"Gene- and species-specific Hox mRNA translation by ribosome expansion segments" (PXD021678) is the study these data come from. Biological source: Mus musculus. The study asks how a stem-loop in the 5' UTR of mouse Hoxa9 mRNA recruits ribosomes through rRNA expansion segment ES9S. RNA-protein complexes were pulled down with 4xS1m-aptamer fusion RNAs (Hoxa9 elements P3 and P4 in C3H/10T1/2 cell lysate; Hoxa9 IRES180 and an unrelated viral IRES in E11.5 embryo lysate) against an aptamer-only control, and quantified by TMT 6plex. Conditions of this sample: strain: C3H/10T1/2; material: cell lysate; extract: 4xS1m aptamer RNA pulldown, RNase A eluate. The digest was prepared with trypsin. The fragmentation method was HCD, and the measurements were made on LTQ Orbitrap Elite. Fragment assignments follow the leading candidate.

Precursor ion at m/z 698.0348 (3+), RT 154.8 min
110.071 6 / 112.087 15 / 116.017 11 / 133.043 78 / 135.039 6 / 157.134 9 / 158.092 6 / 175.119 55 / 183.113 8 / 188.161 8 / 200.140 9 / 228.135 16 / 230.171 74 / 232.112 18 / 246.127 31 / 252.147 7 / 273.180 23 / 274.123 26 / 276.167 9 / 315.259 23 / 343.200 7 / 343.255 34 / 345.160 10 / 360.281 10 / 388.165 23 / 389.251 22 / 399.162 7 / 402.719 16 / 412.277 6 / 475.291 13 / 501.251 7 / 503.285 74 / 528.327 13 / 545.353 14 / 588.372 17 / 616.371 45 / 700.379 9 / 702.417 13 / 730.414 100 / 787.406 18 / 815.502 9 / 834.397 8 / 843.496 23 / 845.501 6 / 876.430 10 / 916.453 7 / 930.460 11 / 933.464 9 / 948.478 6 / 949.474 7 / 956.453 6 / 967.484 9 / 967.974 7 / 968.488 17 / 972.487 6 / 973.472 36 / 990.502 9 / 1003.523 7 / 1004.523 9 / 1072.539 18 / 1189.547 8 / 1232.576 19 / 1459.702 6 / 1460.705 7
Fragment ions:
* 175.119 = y1
* 276.167 = y2
* 389.251 = y3
* 545.353 = y4
* 273.180 = y4++
* 402.719 = y7++
* 990.502 = y9
* 343.255 = b1
* 503.285 = b2
* 616.371 = b3
* 730.414 = b4
* 843.496 = b5
* 1003.523 = b6
* 158.092 = y1-NH3
* 528.327 = y4-NH3
* 700.379 = y6-NH3
* 787.406 = y7-NH3
* 916.453 = y8-NH3
* 972.487 = y9-H2O
* 973.472 = y9-NH3
* 1072.539 = y10-NH3
* 1232.576 = y11-NH3
* 1459.702 = y13-NH3
* 315.259 = a1
* 475.291 = a2
* 588.372 = a3
* 702.417 = a4
* 815.502 = a5
* 200.140 = internal LN-CO
* 228.135 = internal LN
* 246.127 = internal C(cam)L-CO
* 274.123 = internal C(cam)L
* 388.165 = internal C(cam)LN
* 501.251 = internal C(cam)LNI
* 112.087 = R-NH3 immonium
* 133.043 = C(cam) immonium
* 230.171 = tag ion
* 1460.705 = y13-NH3 13C
Putative IDs:
#1 (tmt)-LC(cam)LNIC(cam)VGESGDRLTR (confidence 99%)
Modifications: a TMT 6/10/11-plex tag on the N-terminus, carbamidomethylation on C2 and carbamidomethylation on C6; Chemical formula: C83[13C]4H151N26[15N]O28S2; Error: +2.8 ppm; Explained intensity: 80%; Cleavages seen: 12 of 15; Protein: Large ribosomal subunit protein uL5 (Rpl11, Q9CXW4); Species: Mus musculus; Stretches of unproven order: G8-E9, S10-D12